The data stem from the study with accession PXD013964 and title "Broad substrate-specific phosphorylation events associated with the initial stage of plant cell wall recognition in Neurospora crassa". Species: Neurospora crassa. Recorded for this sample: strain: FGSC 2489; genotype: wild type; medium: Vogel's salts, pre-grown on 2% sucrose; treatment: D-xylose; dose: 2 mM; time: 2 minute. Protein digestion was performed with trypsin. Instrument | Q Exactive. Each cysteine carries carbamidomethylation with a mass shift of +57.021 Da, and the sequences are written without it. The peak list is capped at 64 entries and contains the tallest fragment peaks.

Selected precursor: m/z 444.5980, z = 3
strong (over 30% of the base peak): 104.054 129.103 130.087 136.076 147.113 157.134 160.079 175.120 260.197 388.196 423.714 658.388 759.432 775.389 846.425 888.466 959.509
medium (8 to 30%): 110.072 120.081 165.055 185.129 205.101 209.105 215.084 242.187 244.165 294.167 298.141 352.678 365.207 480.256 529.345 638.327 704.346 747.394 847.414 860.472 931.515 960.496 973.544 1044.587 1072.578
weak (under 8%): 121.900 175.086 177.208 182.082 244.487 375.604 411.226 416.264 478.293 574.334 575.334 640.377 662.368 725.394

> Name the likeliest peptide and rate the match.
  IAHRPSPEALIK (firm, 99%)

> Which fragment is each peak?
y(1)-H2O 129.103, y(1) 147.113, y(1)-NH3 130.087, b(9) 959.509, a(2) 157.134, b(8) 888.466, b(7) 759.432, y(2) 260.197, immonium H 110.072, b(9) 2+ 480.256, b(2) 185.129, a(9) 931.515, int PEA 298.141, b(10) 1072.578, a(8) 860.472, y(2)-H2O 242.187, int AHR 365.207, b(4) 478.293, b(6) 662.368, int PEAL 411.226, b(5) 575.334, y(10) 2+ 574.334

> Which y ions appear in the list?
y1, y2 and y10.

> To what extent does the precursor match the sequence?
Theoretical m/z 444.5980; mass error 0.0 ppm.